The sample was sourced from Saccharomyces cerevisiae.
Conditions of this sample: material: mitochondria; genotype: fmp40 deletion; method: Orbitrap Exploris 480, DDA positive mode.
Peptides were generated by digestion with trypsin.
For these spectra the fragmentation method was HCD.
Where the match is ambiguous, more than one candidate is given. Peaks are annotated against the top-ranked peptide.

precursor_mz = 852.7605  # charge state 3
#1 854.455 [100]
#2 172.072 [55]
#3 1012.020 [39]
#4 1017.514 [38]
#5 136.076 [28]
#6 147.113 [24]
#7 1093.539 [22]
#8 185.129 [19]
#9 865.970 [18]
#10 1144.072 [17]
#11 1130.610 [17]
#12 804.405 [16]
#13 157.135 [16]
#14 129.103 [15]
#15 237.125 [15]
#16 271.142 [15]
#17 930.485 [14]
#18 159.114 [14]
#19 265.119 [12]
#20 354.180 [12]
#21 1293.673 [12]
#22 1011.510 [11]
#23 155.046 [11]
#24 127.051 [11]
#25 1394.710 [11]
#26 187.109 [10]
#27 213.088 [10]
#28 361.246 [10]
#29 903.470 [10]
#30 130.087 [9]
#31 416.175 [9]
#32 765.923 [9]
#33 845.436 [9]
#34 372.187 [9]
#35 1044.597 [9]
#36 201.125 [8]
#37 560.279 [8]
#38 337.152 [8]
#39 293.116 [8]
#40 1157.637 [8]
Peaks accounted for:
y1 +K	147.113
y3 +TI	361.246
y10	1157.637
y18²⁺	1011.510
b2 +GN	172.072
b3 +V	271.142
b4 +T	372.187
y1-H2O	129.103
y1-NH3	130.087
b2-NH3	155.046
b4-H2O	354.180
imm(Y)	136.076
Peptide matches:
#1 GNVTYYEAEATSINPDRNTVTIK (90%)
PTMs: none; Chemical formula: C110H174N30O40; Calculated mass: 2555.2504 Da; Error: +3.6 ppm; Intensity explained: 30%; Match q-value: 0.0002; Source protein: Rotenone-insensitive NADH-ubiquinone oxidoreductase, mitochondrial (NDI1, P32340); Species: Saccharomyces cerevisiae; Measured neutral mass: 2555.260 Da; Order taken from the database: G1-N2, Y6-I13, N14-V20, T21-I22